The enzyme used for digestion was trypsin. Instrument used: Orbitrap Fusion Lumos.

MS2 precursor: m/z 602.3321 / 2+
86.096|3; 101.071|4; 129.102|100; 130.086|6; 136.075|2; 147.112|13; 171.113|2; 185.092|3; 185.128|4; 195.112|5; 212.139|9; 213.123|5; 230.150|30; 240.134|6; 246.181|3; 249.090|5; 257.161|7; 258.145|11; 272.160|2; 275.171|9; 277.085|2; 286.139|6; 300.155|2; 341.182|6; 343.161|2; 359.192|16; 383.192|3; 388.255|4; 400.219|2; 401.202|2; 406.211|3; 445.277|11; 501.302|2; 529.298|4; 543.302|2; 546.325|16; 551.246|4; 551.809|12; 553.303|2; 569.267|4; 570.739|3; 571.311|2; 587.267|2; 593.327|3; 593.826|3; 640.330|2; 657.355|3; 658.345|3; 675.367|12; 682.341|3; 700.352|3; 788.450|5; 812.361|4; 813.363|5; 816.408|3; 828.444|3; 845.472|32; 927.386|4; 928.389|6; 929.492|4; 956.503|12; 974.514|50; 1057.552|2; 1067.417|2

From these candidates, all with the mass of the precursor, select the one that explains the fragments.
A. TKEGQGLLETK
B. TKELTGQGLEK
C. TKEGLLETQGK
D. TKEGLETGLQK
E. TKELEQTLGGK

Result: D, TKEGLETGLQK.

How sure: 99%
Annotation:
mz,ion
86.096,immonium L/I
101.071,immonium Q
129.102,y_1-H2O
130.086,y_1-NH3
147.112,y_1
171.113,GL internal
212.139,b_2-H2O
213.123,b_2-NH3
230.150,b_2
257.161,y_2-H2O
258.145,y_2-NH3
272.160,TGL internal
275.171,y_2
300.155,EGL internal
341.182,b_3-H2O
359.192,b_3
388.255,y_3
400.219,TGLQ internal
401.202,GLET internal
445.277,y_4
501.302,a_5
529.298,b_5
546.325,y_5
551.809,y_10²⁺
593.327,precursor-H2O²⁺
593.826,precursor-H2O²⁺ isotope
640.330,b_6-H2O
657.355,y_6-H2O
658.345,b_6
675.367,y_6
788.450,y_7
816.408,b_8
828.444,y_8-NH3
845.472,y_8
929.492,b_9
956.503,y_9-H2O
974.514,y_9
1057.552,b_10